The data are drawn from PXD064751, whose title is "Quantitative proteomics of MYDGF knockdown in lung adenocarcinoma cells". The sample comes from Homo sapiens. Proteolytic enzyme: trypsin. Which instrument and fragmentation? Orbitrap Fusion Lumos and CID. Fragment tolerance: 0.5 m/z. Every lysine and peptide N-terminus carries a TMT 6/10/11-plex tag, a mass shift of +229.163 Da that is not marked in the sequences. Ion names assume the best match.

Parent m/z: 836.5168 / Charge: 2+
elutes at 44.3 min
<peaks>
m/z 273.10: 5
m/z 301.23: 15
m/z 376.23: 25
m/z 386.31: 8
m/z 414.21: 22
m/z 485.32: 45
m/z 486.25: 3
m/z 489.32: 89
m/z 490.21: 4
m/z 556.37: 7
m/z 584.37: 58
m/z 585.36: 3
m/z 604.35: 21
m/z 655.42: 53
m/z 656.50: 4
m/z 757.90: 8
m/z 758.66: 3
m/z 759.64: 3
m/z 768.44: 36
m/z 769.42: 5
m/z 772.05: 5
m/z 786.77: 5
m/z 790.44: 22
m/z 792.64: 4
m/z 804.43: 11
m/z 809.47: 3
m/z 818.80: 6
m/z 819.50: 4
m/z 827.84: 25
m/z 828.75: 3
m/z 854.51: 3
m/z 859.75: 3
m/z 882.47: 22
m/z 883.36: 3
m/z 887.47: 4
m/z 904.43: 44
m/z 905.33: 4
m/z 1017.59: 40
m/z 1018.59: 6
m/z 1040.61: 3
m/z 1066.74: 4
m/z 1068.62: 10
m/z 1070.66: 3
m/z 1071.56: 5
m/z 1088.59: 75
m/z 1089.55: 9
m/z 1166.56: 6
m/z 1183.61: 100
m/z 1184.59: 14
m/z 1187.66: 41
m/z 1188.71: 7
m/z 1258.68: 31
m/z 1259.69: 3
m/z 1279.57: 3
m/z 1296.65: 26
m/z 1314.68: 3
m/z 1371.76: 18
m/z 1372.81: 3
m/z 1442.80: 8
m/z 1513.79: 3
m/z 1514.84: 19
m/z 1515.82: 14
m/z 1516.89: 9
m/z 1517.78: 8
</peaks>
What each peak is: 376.23 is y1 | 489.32 is y2 | 604.35 is y3 | 790.44 is y4 | 904.43 is y5 | 1017.59 is y6 | 1088.59 is y7 | 1187.66 is y8 | 1258.68 is y9 | 1371.76 is y10 | 301.23 is b1 | 414.21 is b2 | 485.32 is b3 | 584.37 is b4 | 655.42 is b5 | 768.44 is b6 | 882.47 is b7 | 1068.62 is b8 | 1183.61 is b9 | 1296.65 is b10 | 887.47 is y5-NH3 | 1070.66 is y7-H2O | 1071.56 is y7-NH3 | 1166.56 is b9-NH3 | 273.10 is a1 | 386.31 is a2 | 556.37 is a4 | 854.51 is a7 | 1040.61 is a8 | 486.25 is b3 M+1 | 490.21 is y2 M+1 | 585.36 is b4 M+1 | 656.50 is b5 M+1 | 769.42 is b6 M+1 | 883.36 is b7 M+1 | 905.33 is y5 M+1 | 1018.59 is y6 M+1 | 1089.55 is y7 M+1 | 1184.59 is b9 M+1 | 1188.71 is y8 M+1 | 1259.69 is y9 M+1 | 1372.81 is y10 M+1
ID: ALAVALNWDIK
ID confidence: high, 99%
PTMs: only the fixed ones | Chemical formula: C73[13C]8H132N16[15N]2O19 | Theoretical neutral mass: 1671.0125 Da | Bonds covered: 10 of 10 | Taxon: Homo sapiens | Observed mass: 1671.019 Da | Residues the ladder does not order: none